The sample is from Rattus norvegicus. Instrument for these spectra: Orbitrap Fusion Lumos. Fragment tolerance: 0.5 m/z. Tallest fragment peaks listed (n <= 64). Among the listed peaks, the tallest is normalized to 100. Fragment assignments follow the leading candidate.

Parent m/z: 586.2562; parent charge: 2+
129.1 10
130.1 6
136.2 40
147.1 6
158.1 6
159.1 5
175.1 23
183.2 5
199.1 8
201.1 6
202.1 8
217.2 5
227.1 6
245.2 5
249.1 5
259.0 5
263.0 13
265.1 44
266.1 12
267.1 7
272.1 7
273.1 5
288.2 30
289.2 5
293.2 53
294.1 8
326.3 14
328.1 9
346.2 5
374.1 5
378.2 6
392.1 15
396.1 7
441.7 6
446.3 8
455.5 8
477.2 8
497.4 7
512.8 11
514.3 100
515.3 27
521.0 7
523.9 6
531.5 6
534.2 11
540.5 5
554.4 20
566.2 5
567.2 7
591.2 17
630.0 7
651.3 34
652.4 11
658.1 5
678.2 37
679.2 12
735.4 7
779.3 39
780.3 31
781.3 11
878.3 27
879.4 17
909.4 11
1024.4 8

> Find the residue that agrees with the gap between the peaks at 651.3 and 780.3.
Gap of 129.0 observed, consistent with residue mass 129.0 for glutamate (E).

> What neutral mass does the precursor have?
It comes to 1170.498 Da, via (m/z − 1.00728) × 2.

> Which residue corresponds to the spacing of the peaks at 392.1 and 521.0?
Gap 128.9: glutamate (E), residue mass 129.0.

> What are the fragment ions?
y1 +R	175.1
y2 +L	288.2
y4 +PE	514.3
y5 +H	651.3
y5++	326.3
y6 +E	780.3
y7 +E	909.4
y7++	455.5
y8 +D	1024.4
y8++	512.8
b2 +M(ox)D	263.0
b3 +E	392.1
b4 +E	521.0
b5 +H	658.1
y1-NH3	158.1
y7-H2O++	446.3
b3-H2O	374.1
y4 isotope	515.3
y5 isotope	652.4
y6 isotope	781.3

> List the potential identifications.
* M(ox)DEEHPELR: 99%

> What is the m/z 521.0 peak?
The peak at m/z 521.0 is the ion b4, which here means the first 4 residues (MDEE), charge 1+.